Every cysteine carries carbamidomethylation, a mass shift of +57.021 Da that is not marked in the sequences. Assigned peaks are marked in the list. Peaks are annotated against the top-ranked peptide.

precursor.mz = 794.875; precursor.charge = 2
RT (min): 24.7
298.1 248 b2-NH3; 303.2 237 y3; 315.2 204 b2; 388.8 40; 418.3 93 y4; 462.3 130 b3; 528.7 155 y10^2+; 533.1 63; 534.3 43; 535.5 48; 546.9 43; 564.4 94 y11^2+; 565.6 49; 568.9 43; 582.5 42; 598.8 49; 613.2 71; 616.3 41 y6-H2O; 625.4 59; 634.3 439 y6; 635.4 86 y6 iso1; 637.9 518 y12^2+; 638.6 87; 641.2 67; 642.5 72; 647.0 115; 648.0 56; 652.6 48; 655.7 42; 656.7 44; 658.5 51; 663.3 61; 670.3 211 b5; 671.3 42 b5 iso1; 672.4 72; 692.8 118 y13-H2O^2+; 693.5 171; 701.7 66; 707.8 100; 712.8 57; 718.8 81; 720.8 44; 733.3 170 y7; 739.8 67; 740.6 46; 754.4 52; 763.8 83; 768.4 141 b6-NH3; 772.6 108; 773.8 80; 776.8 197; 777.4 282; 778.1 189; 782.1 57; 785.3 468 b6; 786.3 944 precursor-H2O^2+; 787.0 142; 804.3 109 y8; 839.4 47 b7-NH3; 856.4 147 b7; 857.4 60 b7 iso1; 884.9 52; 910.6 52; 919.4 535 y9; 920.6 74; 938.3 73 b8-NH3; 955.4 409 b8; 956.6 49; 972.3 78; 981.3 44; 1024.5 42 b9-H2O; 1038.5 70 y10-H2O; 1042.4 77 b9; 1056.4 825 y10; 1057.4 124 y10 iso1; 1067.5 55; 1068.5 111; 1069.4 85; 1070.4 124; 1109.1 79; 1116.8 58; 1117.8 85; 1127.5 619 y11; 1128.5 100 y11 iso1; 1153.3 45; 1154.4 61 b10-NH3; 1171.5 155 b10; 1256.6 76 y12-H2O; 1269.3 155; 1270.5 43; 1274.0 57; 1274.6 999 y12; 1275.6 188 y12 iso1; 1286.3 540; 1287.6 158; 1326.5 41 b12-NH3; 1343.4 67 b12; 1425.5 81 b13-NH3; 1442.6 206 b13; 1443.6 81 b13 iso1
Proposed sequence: WQFAHDAVSEDGVK - near certain, 99%
Mods: none; Theoretical neutral mass: 1587.7318 Da; Intensity explained: 65%; Backbone bonds with an ion: 12 of 13; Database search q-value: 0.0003; Residues the ladder does not order: W1-Q2

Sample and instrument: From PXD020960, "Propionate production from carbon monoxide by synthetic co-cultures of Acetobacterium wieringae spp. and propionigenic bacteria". Species in the dataset: Acetobacterium wieringae and Anaerotignum neopropionicum DSM 3847. Conditions of this sample: strain: Acetobacterium wieringae strain JM + Anaerotignum neopropionicum DSM 3847; material: cell pellet; treatment: carbon monoxide with 20 mM acetate; medium: basal medium with 1 mM formate, 0.1 g/L yeast extract, 20 mM acetate, CO/N2/CO2 (50:30:20) headspace; time: day 4; extract: SDS lysate, in-gel trypsin digest; fraction: gel slice 1. Protease for the digest: trypsin. MS instrument: LTQ Orbitrap | fragmentation: CID. Fragment m/z values are accurate only to about 0.5.